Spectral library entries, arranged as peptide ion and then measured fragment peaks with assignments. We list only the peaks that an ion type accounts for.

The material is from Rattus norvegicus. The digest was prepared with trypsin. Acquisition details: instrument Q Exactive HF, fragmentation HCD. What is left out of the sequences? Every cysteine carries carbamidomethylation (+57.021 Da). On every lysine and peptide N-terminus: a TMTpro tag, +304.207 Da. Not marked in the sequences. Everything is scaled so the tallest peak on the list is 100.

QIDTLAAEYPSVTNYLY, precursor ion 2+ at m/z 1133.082
(136.0758 89%) imm Y,
(157.0973 14%) int. PS-CO,
(167.0816 43%) int. PS-H2O,
(185.0921 36%) int. PS,
(201.0870 13%) int. AE,
(216.0979 78%) int. TN,
(250.1185 24%) int. NY-CO,
(256.1653 10%) int. LAA,
(261.1232 8%) int. YP,
(266.1497 37%) int. PSV-H2O,
(277.1547 12%) y2-H2O,
(278.1135 18%) int. NY,
(284.1603 22%) int. PSV,
(295.1647 8%) y2,
(305.2142 20%) cleaved tag,
(330.1446 12%) int. YPS-H2O,
(348.1548 9%) int. YPS,
(379.1609 60%) int. TNY,
(385.2079 21%) int. LAAE,
(391.1974 13%) int. NYL,
(405.2779 15%) a1,
(433.2729 88%) b1,
(447.2240 12%) int. YPSV,
(499.2509 16%) int. PSVTN,
(518.3629 9%) a2,
(546.3569 46%) b2,
(661.3840 93%) b3,
(662.3148 38%) int. PSVTNY,
(744.4211 32%) b4-H2O,
(762.4316 100%) b4,
(847.5207 20%) a5,
(857.5054 23%) b5-H2O,
(875.5158 84%) b5,
(946.5526 95%) b6,
(1017.5900 57%) b7,
(1118.6353 9%) a8,
(1146.6326 88%) b8,
(1309.6951 19%) b9
P(correct): 0.99

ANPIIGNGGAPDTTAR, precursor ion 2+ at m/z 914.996
(158.0925 7%) y1-NH3,
(175.1191 32%) y1,
(183.1494 11%) int. PI-CO,
(185.0925 4%) int. PD-CO,
(211.1442 7%) int. PI,
(213.0872 6%) int. PD,
(229.1297 7%) y2-NH3,
(246.1561 6%) y2,
(296.1242 5%) int. PDT-H2O,
(305.2144 23%) cleaved tag,
(314.1347 7%) int. PDT,
(324.2280 4%) int. PII,
(325.1868 7%) int. NPI,
(347.2035 5%) y3,
(348.2566 34%) a1,
(376.2515 66%) b1,
(430.2411 5%) y4-H2O,
(431.2253 5%) y4-NH3,
(448.2515 100%) y4,
(462.2997 19%) a2,
(486.2196 4%) int. PDTTA,
(490.2946 84%) b2,
(546.2511 4%) y5-NH3,
(587.3474 22%) b3,
(643.3056 12%) y6-NH3,
(660.3315 17%) y6,
(672.4368 18%) a4,
(683.4044 4%) b4-NH3,
(700.4316 28%) b4,
(731.3677 4%) y7,
(788.3900 6%) y8,
(813.5153 11%) b5,
(845.4113 12%) y9,
(942.4301 7%) y10-NH3,
(959.4535 8%) y10,
(999.4478 4%) y11-NH3,
(1016.4763 38%) y11,
(1129.5602 26%) y12,
(1169.6567 3%) b10,
(1242.6460 5%) y13,
(1339.6973 30%) y14,
(1453.7397 15%) y15
P(correct): 0.99